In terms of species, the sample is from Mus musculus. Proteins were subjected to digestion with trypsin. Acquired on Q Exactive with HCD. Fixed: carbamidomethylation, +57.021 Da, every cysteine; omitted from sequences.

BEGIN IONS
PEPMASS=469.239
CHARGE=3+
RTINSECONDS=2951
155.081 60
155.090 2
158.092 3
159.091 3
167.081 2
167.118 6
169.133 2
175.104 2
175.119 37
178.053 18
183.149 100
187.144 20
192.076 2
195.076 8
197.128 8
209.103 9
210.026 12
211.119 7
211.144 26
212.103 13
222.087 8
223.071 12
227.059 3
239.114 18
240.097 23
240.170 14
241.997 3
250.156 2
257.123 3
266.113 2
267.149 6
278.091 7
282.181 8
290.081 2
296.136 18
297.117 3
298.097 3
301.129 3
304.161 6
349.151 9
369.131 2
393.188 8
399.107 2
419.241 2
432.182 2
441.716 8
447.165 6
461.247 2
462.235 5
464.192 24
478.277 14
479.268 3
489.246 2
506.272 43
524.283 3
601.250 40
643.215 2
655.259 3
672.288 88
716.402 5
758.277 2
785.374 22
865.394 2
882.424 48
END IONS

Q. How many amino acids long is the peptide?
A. A total of 12 residues.

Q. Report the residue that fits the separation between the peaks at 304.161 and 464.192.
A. The distance between the peaks is 160.031, which fits the residue mass of cysteine (C) with carbamidomethylation, 160.031.

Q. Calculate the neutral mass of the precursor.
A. 1404.695 Da, where the mass equals 3 times (m/z − 1.00728).

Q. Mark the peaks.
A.
- y1, 175.12
- y2, 304.16
- y3, 464.19
- y4, 601.25
- y4^2+, 301.13
- y5, 672.29
- y6, 785.37
- y6^2+, 393.19
- y7, 882.42
- y7^2+, 441.72
- b2, 257.12
- b5, 524.28
- y1-NH3, 158.09
- y3-NH3, 447.17
- y5-NH3, 655.26
- y7-NH3, 865.39
- b2-H2O, 239.11
- b2-NH3, 240.10
- b3-H2O, 296.14
- b3-NH3, 297.12
- b5-H2O, 506.27
- b7-H2O, 716.40
- int GP, 155.08
- int PI-CO, 183.15
- int AH, 209.10
- int PI, 211.14
- int PIA, 282.18
- int CE, 290.08
- int HC, 298.10
- int AHC, 369.13
- int PIAH, 419.24

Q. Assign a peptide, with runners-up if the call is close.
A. QQGPIPIAHCER
Est. probability: 0.99
Competing matches: none found

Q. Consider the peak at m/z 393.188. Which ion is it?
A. For m/z 393.188, the assignment is y6^2+: the last 6 residues (IAHCER), charge 2+.

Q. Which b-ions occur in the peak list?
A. b2 and b5.

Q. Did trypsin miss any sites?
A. Zero missed sites.